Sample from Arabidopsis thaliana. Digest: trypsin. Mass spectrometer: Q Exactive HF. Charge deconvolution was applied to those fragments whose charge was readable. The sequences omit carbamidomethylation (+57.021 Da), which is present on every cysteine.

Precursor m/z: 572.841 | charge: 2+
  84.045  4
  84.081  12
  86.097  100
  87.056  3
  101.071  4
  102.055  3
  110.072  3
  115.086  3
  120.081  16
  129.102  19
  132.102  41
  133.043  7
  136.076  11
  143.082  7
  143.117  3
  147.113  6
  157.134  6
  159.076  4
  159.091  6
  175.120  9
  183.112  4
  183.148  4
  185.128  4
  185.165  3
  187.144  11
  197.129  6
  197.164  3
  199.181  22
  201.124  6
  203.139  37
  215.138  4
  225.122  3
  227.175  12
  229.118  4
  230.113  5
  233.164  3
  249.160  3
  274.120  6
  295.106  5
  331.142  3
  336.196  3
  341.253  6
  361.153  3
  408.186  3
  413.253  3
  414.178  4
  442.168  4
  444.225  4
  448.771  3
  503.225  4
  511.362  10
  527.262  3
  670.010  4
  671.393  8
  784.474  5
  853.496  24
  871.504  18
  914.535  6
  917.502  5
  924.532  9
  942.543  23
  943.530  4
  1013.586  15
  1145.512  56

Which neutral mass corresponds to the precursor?
Neutral mass = 2 × (m/z − 1.00728) = 1143.667 Da.

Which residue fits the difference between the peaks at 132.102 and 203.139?
Spacing 71.037 -> alanine (A), residue mass 71.037.

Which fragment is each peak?
84.081 K-NH3 immonium, 86.097 L/I immonium, 115.086 int(AA-CO), 132.102 y1, 133.043 C(cam) immonium, 143.082 int(AA), 159.076 int(SA), 183.112 int(LS-H2O), 185.128 y2-H2O, 201.124 int(LS), 203.139 y2, 230.113 int(SAA), 274.120 int(LC), 331.142 int(GLC), 336.196 b6++, 341.253 b3, 361.153 int(CLS), 444.225 int(LGLC), 511.362 b5, 671.393 b6, 784.474 b7, 853.496 b8-H2O, 871.504 b8, 917.502 y9, 924.532 b9-H2O, 942.543 b9, 1013.586 b10

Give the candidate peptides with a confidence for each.
KVLGLCLSAAL (prob. 0.99)